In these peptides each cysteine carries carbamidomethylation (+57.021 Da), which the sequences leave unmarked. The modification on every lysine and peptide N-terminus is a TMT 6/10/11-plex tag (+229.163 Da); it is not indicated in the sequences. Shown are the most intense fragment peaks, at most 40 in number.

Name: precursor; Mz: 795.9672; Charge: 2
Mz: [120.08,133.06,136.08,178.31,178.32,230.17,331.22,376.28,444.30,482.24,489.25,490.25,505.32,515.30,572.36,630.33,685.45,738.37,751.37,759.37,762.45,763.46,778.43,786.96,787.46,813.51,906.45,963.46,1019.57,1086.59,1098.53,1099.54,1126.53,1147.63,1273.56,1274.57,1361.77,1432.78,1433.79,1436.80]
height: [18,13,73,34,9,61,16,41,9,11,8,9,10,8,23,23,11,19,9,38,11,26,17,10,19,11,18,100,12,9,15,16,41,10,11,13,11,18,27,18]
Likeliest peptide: TLQLQSWEK
Certainty: 99%
Not ruled out: -
Error: +1.0 ppm
Share of listed intensity explained: 29%
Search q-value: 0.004
Observed mass: 1589.920 Da
Order not shown by the fragments: S6-W7
Ions assigned: {"cleaved tag": 230.17, "b(1)": 331.22, "y(1)": 376.28, "b(2)": 444.30, "y(2)": 505.32, "b(3)": 572.36, "b(4)": 685.45, "y(4)": 778.43, "precursor-H2O(2+)": 786.96, "precursor-NH3(2+)": 787.46, "b(5)": 813.51, "y(6)": 1019.57, "y(7)": 1147.63}

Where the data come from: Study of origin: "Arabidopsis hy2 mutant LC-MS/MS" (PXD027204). Sample source (organism): Arabidopsis thaliana. Experimental condition: strain: Col-4; material: seedlings; genotype: wild type; medium: half-strength Murashige and Skoog, 1% sucrose, agar; fraction: 5. The digestion used trypsin. Precursors were fragmented using HCD; instrument: Orbitrap Fusion Lumos.